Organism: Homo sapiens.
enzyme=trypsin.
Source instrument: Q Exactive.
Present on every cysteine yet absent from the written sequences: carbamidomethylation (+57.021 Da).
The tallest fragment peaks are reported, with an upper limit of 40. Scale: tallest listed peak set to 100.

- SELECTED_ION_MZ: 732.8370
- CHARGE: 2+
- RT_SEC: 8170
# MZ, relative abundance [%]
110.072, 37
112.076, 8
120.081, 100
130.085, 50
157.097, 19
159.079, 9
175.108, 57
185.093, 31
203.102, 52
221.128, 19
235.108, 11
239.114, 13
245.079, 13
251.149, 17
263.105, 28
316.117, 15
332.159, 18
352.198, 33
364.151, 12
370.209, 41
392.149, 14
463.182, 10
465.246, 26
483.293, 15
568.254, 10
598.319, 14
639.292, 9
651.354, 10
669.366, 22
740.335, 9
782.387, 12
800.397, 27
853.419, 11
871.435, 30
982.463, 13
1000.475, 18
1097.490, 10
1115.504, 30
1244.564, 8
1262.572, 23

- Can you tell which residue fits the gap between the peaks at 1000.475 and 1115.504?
  Difference 115.029, in line with aspartate (D) (residue mass 115.027).

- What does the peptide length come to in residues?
  13 residues in total.

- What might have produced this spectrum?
  TTFDEAMADLHTL
Match probability: 0.99

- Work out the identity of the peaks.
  {"y3 +HTL": 370.209, "y4 +L": 483.293, "y5 +D": 598.319, "y7 +MA": 800.397, "y8 +A": 871.435, "y9 +E": 1000.475, "y10 +D": 1115.504, "y11 +F": 1262.572, "b2 +TT": 203.102, "y3-H2O": 352.198, "y7-H2O": 782.387, "y8-H2O": 853.419, "y9-H2O": 982.463, "y10-H2O": 1097.490, "y11-H2O": 1244.564, "b2-H2O": 185.093, "b3-H2O": 332.159, "a2": 175.108, "internal FD-CO": 235.108, "internal HT": 239.114, "internal DE": 245.079, "internal LH": 251.149, "internal FD": 263.105, "internal TFD": 364.151, "internal FDEA": 463.182, "H immonium": 110.072, "F immonium": 120.081}

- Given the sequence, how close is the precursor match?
  The m/z calculates to 732.8374, so the error is -0.5 ppm.

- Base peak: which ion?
  It is F immonium at m/z 120.081: the immonium ion of phenylalanine.

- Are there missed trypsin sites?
  None were missed.

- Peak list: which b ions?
  b2.